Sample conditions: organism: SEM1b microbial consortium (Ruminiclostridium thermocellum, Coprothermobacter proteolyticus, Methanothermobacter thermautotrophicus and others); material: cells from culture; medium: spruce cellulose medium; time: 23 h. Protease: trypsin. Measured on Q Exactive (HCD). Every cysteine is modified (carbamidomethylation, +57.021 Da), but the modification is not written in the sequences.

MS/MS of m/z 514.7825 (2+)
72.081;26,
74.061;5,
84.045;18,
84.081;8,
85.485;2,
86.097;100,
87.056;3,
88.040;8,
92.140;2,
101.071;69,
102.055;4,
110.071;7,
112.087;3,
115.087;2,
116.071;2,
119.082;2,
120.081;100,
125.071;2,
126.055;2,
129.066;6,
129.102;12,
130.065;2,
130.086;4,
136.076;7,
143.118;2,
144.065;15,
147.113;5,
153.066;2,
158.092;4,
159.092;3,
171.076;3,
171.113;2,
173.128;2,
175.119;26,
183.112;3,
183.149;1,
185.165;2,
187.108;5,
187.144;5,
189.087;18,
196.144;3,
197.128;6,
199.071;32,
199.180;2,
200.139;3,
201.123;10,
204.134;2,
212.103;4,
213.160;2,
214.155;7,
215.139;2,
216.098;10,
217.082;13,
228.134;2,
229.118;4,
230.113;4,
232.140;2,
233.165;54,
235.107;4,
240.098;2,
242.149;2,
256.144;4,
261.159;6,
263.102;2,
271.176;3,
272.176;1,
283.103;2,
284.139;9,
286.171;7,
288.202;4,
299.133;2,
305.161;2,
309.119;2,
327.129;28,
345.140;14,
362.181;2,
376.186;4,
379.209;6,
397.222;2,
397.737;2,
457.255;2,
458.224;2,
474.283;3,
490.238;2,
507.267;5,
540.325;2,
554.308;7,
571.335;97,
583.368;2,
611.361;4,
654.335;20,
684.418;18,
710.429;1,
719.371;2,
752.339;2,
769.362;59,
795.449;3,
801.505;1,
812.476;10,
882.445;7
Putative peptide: DTQIPWIR
Match probability: 99%
Formula: C47H73N13O13
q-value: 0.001
Taxon: Coprothermobacter proteolyticus
Residues whose order the peaks leave open: D1-T2
Peak labels:
y1: 175.119
y2: 288.202
y3: 474.283
y4: 571.335
y4^2: 286.171
y5: 684.418
y6: 812.476
b2: 217.082
b3: 345.140
b4: 458.224
y1-NH3: 158.092
y2-NH3: 271.176
y3-NH3: 457.255
y4-NH3: 554.308
y6-NH3: 795.449
b2-H2O: 199.071
b3-H2O: 327.129
a1: 88.040
a2: 189.087
IPW internal: 397.222
T immonium: 74.061
Q-NH3 immonium: 84.045
L/I immonium: 86.097
Q immonium: 101.071
R-NH3 immonium: 112.087
W immonium: 159.092
Probably co-isolated: FIDFQGFR, 2+, precursor 515.26. Ions: b2 261.159, b3 376.186, y3 379.209, y4 507.267, y5 654.335, y6 769.362, y7 882.445